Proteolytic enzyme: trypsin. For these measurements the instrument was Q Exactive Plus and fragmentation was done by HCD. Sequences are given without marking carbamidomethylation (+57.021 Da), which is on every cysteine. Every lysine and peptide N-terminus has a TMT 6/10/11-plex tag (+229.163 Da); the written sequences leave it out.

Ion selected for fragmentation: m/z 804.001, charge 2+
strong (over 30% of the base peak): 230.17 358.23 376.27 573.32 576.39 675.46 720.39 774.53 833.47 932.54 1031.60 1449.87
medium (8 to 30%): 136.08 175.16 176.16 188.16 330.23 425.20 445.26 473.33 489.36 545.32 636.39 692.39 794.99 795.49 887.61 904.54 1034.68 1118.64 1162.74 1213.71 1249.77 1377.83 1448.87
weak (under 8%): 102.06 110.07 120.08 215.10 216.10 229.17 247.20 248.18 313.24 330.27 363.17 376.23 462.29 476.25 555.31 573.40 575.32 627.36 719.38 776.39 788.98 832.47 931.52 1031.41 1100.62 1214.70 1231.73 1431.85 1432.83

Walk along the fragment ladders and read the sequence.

For the precursor at m/z 804.001 in charge state 2+, the neutral mass is 1605.987 Da.

y series, C-terminal end first, starting from the mass of water plus a proton (19.018):
y1 376.27: +357.25 = K(+229.16)
y2 489.36: +113.09 = L/I
y3 576.39: +87.03 = S
y4 675.46: +99.07 = V
y5 774.53: +99.07 = V
y6 887.61: +113.08 = L/I
y7 1034.68: +147.07 = F
y8 1162.74: +128.06 = Q
y9 1249.77: +87.03 = S
From the last y ion up to MH+: 357.22 = Q with the terminal +229.16

In the b series, reading runs from the N-terminus and begins at a proton (1.007):
b1 358.23: +357.22 = Q with the terminal +229.16
b2 445.26: +87.03 = S
b3 573.32: +128.06 = Q
b4 720.39: +147.07 = F
b5 833.47: +113.08 = L/I
b6 932.54: +99.07 = V
b7 1031.60: +99.06 = V
b8 1118.64: +87.04 = S
b9 1231.73: +113.09 = L/I
Interval from the last b ion to the full peptide (MH+ less H2O): 357.25 = K(+229.16)

This spectrum was matched to QSQFLVVSLK, which has a computed mass of 1605.986 Da. The steps do not tell L from I, so the letters chosen there are not shown by the ladders.

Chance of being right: 0.99
Peaks accounted for:
376.27 → y1
489.36 → y2
576.39 → y3
675.46 → y4
774.53 → y5
887.61 → y6
1034.68 → y7
1162.74 → y8
1249.77 → y9
358.23 → b1
445.26 → b2
573.32 → b3
720.39 → b4
833.47 → b5
932.54 → b6
1031.60 → b7
1118.64 → b8
1231.73 → b9
555.31 → b3-H2O
1100.62 → b8-H2O
1213.71 → b9-H2O
1214.70 → b9-NH3
330.23 → a1
545.32 → a3
692.39 → a4
904.54 → a6
794.99 → parent-H2O++
795.49 → parent-NH3++
216.10 → int(SQ)
363.17 → int(SQF)
476.25 → int(SQFL)
120.08 → immonium F
230.17 → intact tag